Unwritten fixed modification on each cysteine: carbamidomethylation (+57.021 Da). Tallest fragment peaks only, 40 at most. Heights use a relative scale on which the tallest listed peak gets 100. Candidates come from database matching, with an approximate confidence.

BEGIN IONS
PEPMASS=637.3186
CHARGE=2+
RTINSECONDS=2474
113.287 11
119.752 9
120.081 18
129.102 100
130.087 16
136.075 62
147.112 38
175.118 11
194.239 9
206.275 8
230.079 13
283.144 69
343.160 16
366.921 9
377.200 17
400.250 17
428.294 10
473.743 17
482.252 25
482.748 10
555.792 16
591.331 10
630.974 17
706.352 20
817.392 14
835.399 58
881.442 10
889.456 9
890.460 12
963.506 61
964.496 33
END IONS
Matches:
#1 YFKEDITTEK (0.99)
PTMs: none | Calculated monoisotopic mass: 1272.6238 Da | Bond coverage: 7 of 9 | Protein's organism: Bacillus atrophaeus | Measured neutral mass: 1272.623 Da | Stretches of unproven order: I6-T7, T8-E9
Peak assignments:
F immonium 120.081
y1-H2O 129.102
y1-NH3 130.087
Y immonium 136.075
y1 147.112
a2 283.144
y3 377.200
y8-NH3(2+) 473.743
y8(2+) 482.252
y9(2+) 555.792
y5 591.331
y6 706.352
y7-H2O 817.392
y7 835.399
y8 963.506

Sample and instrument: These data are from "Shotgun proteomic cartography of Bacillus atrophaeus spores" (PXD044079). Sampled organism(s): Bacillus atrophaeus ATCC 9372. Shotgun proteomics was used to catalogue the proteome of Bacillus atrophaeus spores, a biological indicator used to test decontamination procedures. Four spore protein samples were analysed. Recorded for this sample: strain: ATCC 9372; material: spores; extract: SDS-PAGE single band, trypsin digest. The protease here was trypsin. The mass spectrometer used for acquisition was Q Exactive HF.